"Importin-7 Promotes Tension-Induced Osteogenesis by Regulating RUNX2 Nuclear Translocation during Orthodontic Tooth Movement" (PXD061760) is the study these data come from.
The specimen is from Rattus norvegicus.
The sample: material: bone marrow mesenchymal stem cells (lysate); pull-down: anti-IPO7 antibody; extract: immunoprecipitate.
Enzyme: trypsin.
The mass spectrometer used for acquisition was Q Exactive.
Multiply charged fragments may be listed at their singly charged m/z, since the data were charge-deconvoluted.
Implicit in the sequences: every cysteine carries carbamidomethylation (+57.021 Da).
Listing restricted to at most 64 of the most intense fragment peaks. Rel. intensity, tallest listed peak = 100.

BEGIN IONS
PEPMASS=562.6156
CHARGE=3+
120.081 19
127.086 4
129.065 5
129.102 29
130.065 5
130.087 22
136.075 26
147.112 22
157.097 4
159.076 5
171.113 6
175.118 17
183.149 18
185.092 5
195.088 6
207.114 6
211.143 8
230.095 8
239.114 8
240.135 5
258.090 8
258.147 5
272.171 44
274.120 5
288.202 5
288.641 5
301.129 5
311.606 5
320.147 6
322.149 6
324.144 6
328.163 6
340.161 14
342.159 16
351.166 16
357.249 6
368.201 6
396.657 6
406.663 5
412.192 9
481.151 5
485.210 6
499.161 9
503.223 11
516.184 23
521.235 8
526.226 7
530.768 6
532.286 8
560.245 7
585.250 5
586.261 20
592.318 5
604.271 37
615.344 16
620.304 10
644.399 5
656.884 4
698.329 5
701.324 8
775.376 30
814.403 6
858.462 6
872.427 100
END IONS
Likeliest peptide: TTHYTPIPCGSNPLK
Est. probability: 0.99
Mods: only the fixed ones
Calculated mass: 1684.8243 Da
Mass error: +0.4 ppm
Share of listed intensity explained: 62%
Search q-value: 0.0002
Species: Rattus norvegicus
Neutral mass: 1684.825 Da
Fragment annotation: {"129.102": "y1-H2O", "130.087": "y1-NH3", "136.075": "Imm-Y", "147.112": "y1", "183.149": "int PI-CO", "185.092": "b2-H2O", "211.143": "int PI", "230.095": "int PC-CO", "239.114": "int TH", "258.090": "int PC", "301.129": "int HY", "322.149": "b3-H2O", "340.161": "b3", "342.159": "b6-H2O(2+)", "351.166": "b6(2+)", "357.249": "y3", "485.210": "b4-H2O", "503.223": "b4", "516.184": "int PCGSN", "586.261": "b5-H2O", "604.271": "b5", "615.344": "y6", "701.324": "b6", "775.376": "y7", "814.403": "b7", "872.427": "y8"}